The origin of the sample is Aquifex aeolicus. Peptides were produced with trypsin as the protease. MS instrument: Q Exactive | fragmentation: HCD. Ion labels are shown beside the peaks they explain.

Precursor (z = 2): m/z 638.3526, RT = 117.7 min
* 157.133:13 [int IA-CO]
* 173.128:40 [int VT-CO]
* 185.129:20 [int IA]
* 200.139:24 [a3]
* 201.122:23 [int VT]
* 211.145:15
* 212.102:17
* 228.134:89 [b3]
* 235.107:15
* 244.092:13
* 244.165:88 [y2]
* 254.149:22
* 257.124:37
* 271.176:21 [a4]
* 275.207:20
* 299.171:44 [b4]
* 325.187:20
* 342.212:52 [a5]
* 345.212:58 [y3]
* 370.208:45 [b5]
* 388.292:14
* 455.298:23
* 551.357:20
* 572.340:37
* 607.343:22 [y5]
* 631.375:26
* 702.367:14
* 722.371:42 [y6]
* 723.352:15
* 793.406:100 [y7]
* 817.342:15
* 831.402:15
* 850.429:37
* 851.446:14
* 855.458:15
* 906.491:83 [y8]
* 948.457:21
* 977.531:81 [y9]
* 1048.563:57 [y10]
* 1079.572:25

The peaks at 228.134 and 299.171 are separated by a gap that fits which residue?
Observed 71.037, residue mass 71.037, matched to alanine (A).

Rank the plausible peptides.
GGIAALADYVTPK
Conf.: 99%

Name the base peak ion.
The peak at m/z 793.406 is the ion y7, which here means the last 7 residues (ADYVTPK), charge 1+.

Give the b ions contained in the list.
b3, b4 and b5.